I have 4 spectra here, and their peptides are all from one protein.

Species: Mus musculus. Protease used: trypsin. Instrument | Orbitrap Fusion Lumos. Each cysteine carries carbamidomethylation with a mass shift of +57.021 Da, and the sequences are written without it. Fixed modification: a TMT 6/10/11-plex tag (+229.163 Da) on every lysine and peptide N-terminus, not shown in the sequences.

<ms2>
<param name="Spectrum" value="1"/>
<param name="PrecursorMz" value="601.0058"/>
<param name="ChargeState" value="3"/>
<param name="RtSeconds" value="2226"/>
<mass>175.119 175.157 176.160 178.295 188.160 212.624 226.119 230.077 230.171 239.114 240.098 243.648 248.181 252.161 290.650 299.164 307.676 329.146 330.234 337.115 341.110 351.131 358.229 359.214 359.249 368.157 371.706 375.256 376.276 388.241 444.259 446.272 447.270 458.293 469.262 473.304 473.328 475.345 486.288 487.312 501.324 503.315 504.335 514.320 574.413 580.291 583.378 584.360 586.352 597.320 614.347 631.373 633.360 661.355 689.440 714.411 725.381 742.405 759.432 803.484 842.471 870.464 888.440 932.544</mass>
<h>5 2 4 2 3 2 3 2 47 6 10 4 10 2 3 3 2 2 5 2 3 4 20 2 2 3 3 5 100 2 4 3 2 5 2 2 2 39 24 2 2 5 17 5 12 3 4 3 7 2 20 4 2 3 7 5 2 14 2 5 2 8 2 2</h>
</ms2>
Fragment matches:
376.276 y1
475.345 y2
574.413 y3
689.440 y4
803.484 y5
358.229 b1
486.288 b2
614.347 b3
742.405 b4
870.464 b5
359.249 y1-NH3
469.262 b2-NH3
597.320 b3-NH3
725.381 b4-NH3
330.234 a1
458.293 a2
586.352 a3
714.411 a4
842.471 a5
230.077 internal ND
329.146 internal NDV
230.171 cleaved tag
Putative IDs:
#1 QQQQQQNDVVK | 99%

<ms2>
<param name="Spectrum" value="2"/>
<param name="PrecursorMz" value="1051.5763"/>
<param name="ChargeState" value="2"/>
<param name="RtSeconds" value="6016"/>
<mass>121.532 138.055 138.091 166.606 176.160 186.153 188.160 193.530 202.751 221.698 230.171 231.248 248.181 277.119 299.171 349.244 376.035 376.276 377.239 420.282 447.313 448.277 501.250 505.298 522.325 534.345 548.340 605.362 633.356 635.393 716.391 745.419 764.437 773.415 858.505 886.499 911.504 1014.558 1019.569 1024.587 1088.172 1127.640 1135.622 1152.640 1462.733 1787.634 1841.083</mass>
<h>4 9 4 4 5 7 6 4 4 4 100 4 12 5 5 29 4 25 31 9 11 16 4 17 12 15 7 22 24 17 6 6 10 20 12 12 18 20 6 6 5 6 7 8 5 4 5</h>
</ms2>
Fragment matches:
376.276 y1
447.313 y2
534.345 y3
635.393 y4
764.437 y5
911.504 y6
1024.587 y7
1152.640 y8
377.239 b1
448.277 b2
505.298 b3
633.356 b4
1135.622 y8-NH3
716.391 b5-CH4SO
773.415 b6-CH4SO
886.499 b7-CH4SO
1014.558 b8-CH4SO
1127.640 b9-CH4SO
349.244 a1
420.282 a2
605.362 a4
1019.569 parent-CH4SO(2+)
277.119 internal FE
299.171 internal GIQ
230.171 cleaved tag
Putative IDs:
#1 FAGQM(ox)GIQLFETSAK | 99%

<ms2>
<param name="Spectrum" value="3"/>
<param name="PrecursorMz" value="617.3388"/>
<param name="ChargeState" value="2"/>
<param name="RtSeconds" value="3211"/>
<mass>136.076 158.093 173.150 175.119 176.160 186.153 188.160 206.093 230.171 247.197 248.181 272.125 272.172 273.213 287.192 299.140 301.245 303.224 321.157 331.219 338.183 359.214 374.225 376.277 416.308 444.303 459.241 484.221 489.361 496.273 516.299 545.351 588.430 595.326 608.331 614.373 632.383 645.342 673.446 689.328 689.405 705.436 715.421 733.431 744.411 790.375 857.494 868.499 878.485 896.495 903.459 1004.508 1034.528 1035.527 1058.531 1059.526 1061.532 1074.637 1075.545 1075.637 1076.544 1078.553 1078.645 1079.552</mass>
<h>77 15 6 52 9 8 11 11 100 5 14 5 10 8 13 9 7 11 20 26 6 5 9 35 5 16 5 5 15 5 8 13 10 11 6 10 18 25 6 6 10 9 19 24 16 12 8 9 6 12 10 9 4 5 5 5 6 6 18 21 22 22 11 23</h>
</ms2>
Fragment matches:
175.119 y1
338.183 y2
689.328 y5
790.375 y6
903.459 y7
331.219 b1
444.303 b2
545.351 b3
632.383 b4
733.431 b5
896.495 b6
158.093 y1-NH3
321.157 y2-NH3
484.221 y3-NH3
614.373 b4-H2O
715.421 b5-H2O
878.485 b6-H2O
303.224 a1
416.308 a2
705.436 a5
868.499 a6
608.331 parent-H2O(2+)
136.076 imm(Y)
230.171 cleaved tag
Putative IDs:
#1 TITSTYYR | 99%

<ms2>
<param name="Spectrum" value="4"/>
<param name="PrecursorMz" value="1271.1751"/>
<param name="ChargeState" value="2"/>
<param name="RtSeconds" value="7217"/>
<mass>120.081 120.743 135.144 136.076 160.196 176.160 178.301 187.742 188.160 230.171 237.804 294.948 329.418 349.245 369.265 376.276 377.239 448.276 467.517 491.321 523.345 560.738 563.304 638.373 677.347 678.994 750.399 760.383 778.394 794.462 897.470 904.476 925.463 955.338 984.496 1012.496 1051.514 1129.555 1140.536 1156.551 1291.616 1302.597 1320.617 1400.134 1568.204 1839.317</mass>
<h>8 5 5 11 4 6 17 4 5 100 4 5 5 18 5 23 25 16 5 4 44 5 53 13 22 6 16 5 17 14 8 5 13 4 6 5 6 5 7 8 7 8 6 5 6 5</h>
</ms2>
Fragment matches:
376.276 y1
523.345 y2
638.373 y3
794.462 y5
377.239 b1
448.276 b2
563.304 b3
677.347 b4
778.394 b5
925.463 b6
1012.496 b7
1156.551 b9
760.383 b5-H2O
1051.514 b8-H2O
1302.597 b10-NH3
349.245 a1
750.399 a5
897.470 a6
984.496 a7
120.081 imm(F)
136.076 imm(Y)
230.171 cleaved tag
Putative IDs:
#1 FADNTFSGSYITTIGVDFK | 99%

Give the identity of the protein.
Ras-related protein Rab-35 (Rab35, Q6PHN9).

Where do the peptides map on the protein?
FADNTFSGSYITTIGVDFK (28-46), TITSTYYR (72-79), FAGQMGIQLFETSAK (138-152), QQQQQQNDVVK (179-189).

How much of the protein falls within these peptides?
53 of 201 amino acid residues (26%).